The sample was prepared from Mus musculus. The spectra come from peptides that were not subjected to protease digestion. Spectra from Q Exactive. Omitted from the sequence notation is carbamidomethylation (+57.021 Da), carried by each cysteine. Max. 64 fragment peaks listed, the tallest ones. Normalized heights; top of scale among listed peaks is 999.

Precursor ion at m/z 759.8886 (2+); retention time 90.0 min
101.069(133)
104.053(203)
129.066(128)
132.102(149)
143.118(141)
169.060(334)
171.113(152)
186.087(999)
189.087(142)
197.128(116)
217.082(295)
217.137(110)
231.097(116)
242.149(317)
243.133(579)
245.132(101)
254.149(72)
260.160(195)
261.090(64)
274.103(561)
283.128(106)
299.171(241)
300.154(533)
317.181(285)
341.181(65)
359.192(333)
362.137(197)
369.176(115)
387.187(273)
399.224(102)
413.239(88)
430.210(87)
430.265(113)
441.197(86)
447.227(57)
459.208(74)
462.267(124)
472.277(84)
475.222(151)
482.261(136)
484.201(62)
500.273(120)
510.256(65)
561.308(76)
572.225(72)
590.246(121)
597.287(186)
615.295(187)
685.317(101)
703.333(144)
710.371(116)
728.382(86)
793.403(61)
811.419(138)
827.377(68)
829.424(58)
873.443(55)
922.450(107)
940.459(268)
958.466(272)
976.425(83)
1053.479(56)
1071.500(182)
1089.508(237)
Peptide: SEGILDLTEMIGQL
Conf.: confident, 99%
Error: -1.4 ppm
Intensity explained: 80%
Cleavages seen: 12 of 13
Measured neutral mass: 1517.763 Da
Order taken from the database: S1-E2
Annotation:
immonium M: 104.053
y1: 132.102
internal GI-CO: 143.118
internal GI: 171.113
internal GQ: 186.087
a2: 189.087
b2: 217.082
internal MI-CO: 217.137
internal TE: 231.097
y2-H2O: 242.149
y2-NH3: 243.133
internal MI: 245.132
y2: 260.160
internal EM: 261.090
b3: 274.103
y3-H2O: 299.171
y3-NH3: 300.154
y3: 317.181
a4: 359.192
internal TEM: 362.137
b4-H2O: 369.176
b4: 387.187
internal GILD: 399.224
y4-NH3: 413.239
internal MIGQ: 430.210
y4: 430.265
internal DLTE: 459.208
a5: 472.277
internal LTEM: 475.222
b5-H2O: 482.261
b5: 500.273
y5: 561.308
b6-H2O: 597.287
b6: 615.295
b7-H2O: 710.371
b7: 728.382
b8-H2O: 811.419
b8: 829.424
b9-H2O: 940.459
b9: 958.466
b10-H2O: 1071.500
b10: 1089.508